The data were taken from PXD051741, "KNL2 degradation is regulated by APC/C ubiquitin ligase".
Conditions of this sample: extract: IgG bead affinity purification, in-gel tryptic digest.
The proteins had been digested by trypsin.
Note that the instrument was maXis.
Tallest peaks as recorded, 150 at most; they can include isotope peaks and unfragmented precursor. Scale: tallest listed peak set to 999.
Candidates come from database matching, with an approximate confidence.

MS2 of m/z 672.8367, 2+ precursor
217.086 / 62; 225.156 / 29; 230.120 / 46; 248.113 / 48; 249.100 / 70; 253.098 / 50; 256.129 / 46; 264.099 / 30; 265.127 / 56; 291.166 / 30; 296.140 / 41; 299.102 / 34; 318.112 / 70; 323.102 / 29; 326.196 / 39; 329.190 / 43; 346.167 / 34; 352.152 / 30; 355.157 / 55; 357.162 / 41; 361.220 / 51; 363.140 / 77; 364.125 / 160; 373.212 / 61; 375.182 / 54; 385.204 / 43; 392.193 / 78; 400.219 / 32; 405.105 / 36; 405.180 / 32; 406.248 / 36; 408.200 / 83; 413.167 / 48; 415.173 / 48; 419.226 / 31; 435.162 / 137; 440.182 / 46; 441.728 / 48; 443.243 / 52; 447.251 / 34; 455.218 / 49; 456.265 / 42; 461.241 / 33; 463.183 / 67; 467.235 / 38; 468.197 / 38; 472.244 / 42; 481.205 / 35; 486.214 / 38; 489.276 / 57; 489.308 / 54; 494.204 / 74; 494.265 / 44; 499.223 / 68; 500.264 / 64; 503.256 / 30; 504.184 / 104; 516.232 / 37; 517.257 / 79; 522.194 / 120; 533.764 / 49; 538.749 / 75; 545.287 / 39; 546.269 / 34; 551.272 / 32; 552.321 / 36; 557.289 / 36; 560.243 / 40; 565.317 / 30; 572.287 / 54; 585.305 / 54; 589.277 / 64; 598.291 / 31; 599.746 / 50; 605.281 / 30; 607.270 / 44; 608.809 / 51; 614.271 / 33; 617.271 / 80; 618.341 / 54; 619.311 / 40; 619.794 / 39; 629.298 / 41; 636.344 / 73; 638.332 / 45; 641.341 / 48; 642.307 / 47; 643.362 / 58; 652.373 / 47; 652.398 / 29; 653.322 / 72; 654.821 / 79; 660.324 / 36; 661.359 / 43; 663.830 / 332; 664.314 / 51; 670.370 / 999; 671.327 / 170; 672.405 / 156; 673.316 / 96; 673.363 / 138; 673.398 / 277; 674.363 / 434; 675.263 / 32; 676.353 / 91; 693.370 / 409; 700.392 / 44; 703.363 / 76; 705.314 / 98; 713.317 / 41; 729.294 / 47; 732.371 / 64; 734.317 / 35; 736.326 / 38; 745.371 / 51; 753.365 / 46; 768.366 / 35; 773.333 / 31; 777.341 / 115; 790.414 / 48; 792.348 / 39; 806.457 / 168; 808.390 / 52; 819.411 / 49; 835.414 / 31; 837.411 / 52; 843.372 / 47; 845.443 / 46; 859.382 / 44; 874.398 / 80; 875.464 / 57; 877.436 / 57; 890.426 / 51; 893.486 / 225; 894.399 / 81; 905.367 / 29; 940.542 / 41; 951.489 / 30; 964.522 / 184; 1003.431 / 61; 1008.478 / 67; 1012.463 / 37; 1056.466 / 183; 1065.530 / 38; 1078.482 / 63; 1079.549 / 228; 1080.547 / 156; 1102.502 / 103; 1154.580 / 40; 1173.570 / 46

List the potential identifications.
- QHDASIGFGASVR: 0.99

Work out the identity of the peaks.
- b2-H2O+, 248.11
- b2-NH3+, 249.10
- y3+, 361.22
- b3-H2O+, 363.14
- b3-NH3+, 364.13
- b4-NH3+, 435.16
- y9++, 447.25
- y5+, 489.28
- b5-NH3+, 522.19
- y12++, 608.81
- y6-H2O+, 618.34
- y6+, 636.34
- precursor-H2O++, 663.83
- y7+, 693.37
- y8+, 806.46
- y9+, 893.49
- y10+, 964.52
- y11+, 1079.55
- y11+ isotope, 1080.55

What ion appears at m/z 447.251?
Peak m/z 447.251 -> y9++: the last 9 residues (SIGFGASVR), charge 2+.

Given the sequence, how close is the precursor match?
Using the theoretical m/z of 672.8364, one obtains an error of +0.5 ppm.

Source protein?
CLP protease regulatory subunit CLPX2, mitochondrial (CLPX2, F4K7F6), residues 414 to 426; it is shared, with other genes numbering 3.